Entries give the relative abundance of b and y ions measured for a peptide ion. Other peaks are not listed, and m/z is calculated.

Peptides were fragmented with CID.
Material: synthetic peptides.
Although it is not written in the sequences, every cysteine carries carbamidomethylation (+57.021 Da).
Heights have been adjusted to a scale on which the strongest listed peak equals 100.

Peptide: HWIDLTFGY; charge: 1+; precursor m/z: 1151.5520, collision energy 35
m=324.146;h=4 "b2"
m=386.171;h=2 "y3"
m=437.230;h=8 "b3"
m=487.219;h=2 "y4"
m=552.257;h=26 "b4"
m=600.303;h=1 "y5"
m=665.341;h=53 "b5"
m=715.330;h=3 "y6"
m=766.388;h=43 "b6"
m=828.414;h=5 "y7"
m=913.457;h=98 "b7"
m=970.478;h=100 "b8"
m=1014.493;h=12 "y8"

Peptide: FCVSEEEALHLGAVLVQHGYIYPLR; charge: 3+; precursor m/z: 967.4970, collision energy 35
m=288.203;h=1 "y2"
m=308.106;h=7 "b2"
m=331.205;h=3 "y5++"
m=385.256;h=4 "y3"
m=407.175;h=6 "b3"
m=441.248;h=2 "y7++"
m=494.207;h=4 "b4"
m=509.777;h=19 "y8++"
m=548.319;h=12 "y4"
m=623.249;h=4 "b5"
m=623.341;h=4 "y10++"
m=658.303;h=10 "b11++"
m=661.403;h=11 "y5"
m=686.814;h=8 "b12++"
m=722.332;h=11 "b13++"
m=729.417;h=18 "y12++"
m=764.935;h=6 "y13++"
m=771.867;h=18 "b14++"
m=793.446;h=27 "y14++"
m=824.466;h=29 "y6"
m=828.409;h=13 "b15++"
m=849.988;h=22 "y15++"
m=881.335;h=51 "b7"
m=881.488;h=51 "y7"
m=918.518;h=63 "y16++"
m=952.372;h=30 "b8"
m=1010.501;h=42 "b18++"
m=1010.578;h=42 "y18++"
m=1018.547;h=37 "y8"
m=1039.012;h=11 "b19++"
m=1065.456;h=4 "b9"
m=1075.099;h=25 "y19++"
m=1120.544;h=10 "b20++"
m=1139.621;h=38 "y20++"
m=1146.605;h=17 "y9"
m=1177.086;h=20 "b21++"
m=1202.515;h=14 "b10"
m=1204.142;h=21 "y21++"
m=1245.674;h=15 "y10"
m=1247.658;h=100 "y22++"
m=1258.618;h=19 "b22++"
m=1297.192;h=38 "y23++"
m=1315.599;h=27 "b11"
m=1358.758;h=7 "y11"
m=1363.686;h=10 "b24++"
m=1372.620;h=7 "b12"
m=1443.657;h=6 "b13"
m=1457.826;h=6 "y12"
m=1528.863;h=2 "y13"
m=1542.726;h=9 "b14"
m=1585.885;h=3 "y14"
m=1655.810;h=9 "b15"
m=1698.969;h=3 "y15"
m=1754.878;h=5 "b16"
m=1836.028;h=3 "y16"
m=1882.937;h=2 "b17"

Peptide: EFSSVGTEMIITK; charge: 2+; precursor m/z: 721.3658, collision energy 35
m=248.160;h=3 "y2"
m=277.118;h=4 "b2"
m=361.245;h=6 "y3"
m=364.150;h=1 "b3"
m=418.233;h=2 "y7++"
m=451.182;h=2 "b4"
m=474.329;h=9 "y4"
m=496.278;h=2 "y9++"
m=550.251;h=14 "b5"
m=583.310;h=3 "y11++"
m=605.369;h=10 "y5"
m=607.272;h=8 "b6"
m=708.320;h=3 "b7"
m=734.412;h=11 "y6"
m=835.459;h=10 "y7"
m=837.362;h=2 "b8"
m=892.481;h=100 "y8"
m=968.403;h=3 "b9"
m=991.549;h=11 "y9"
m=1078.581;h=10 "y10"
m=1081.487;h=3 "b10"
m=1165.613;h=12 "y11"
m=1194.571;h=2 "b11"
m=1295.619;h=4 "b12"

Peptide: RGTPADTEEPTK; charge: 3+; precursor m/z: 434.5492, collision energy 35
m=147.113;h=10 "y1"
m=158.092;h=2 "b3++"
m=173.110;h=2 "y3++"
m=206.619;h=42 "b4++"
m=214.130;h=3 "b2"
m=237.632;h=1 "y4++"
m=242.137;h=28 "b5++"
m=248.160;h=18 "y2"
m=299.651;h=15 "b6++"
m=302.153;h=12 "y5++"
m=315.178;h=43 "b3"
m=345.213;h=36 "y3"
m=350.175;h=100 "b7++"
m=352.677;h=53 "y6++"
m=410.190;h=53 "y7++"
m=412.230;h=11 "b4"
m=414.696;h=62 "b8++"
m=474.256;h=74 "y4"
m=479.217;h=21 "b9++"
m=483.267;h=65 "b5"
m=494.235;h=3 "y9++"
m=544.759;h=8 "y10++"
m=573.270;h=3 "y11++"
m=578.267;h=18 "b11++"
m=598.294;h=42 "b6"
m=603.298;h=73 "y5"
m=699.342;h=9 "b7"
m=704.346;h=23 "y6"
m=819.373;h=11 "y7"
m=828.385;h=2 "b8"
m=957.427;h=1 "b9"
m=1088.511;h=1 "y10"

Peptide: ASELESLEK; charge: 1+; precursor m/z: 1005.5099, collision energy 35
m=288.119;h=1 "b3"
m=389.239;h=20 "y3"
m=401.203;h=13 "b4"
m=476.271;h=100 "y4"
m=530.246;h=18 "b5"
m=605.314;h=37 "y5"
m=617.278;h=18 "b6"
m=718.398;h=74 "y6"
m=730.362;h=27 "b7"
m=847.441;h=22 "y7"
m=859.404;h=24 "b8"
m=934.473;h=8 "y8"

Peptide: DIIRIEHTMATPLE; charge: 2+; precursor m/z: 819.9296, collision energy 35
m=229.118;h=1 "b2"
m=261.145;h=3 "y2"
m=342.202;h=4 "b3"
m=358.197;h=5 "y3"
m=439.248;h=1 "b7++"
m=450.218;h=1 "y8++"
m=459.245;h=2 "y4"
m=498.303;h=2 "b4"
m=530.282;h=2 "y5"
m=555.292;h=2 "b9++"
m=571.282;h=4 "y10++"
m=611.388;h=5 "b5"
m=641.335;h=5 "b11++"
m=649.332;h=10 "y11++"
m=661.323;h=7 "y6"
m=705.874;h=36 "y12++"
m=740.430;h=4 "b6"
m=746.403;h=100 "b13++"
m=762.370;h=15 "y7"
m=762.416;h=15 "y13++"
m=877.489;h=4 "b7"
m=899.429;h=3 "y8"
m=978.537;h=4 "b8"
m=1028.472;h=2 "y9"
m=1109.577;h=2 "b9"
m=1141.556;h=1 "y10"
m=1180.614;h=1 "b10"
m=1281.662;h=3 "b11"
m=1297.657;h=3 "y11"
m=1378.715;h=4 "b12"
m=1410.741;h=1 "y12"
m=1491.799;h=1 "b13"
m=1523.825;h=1 "y13"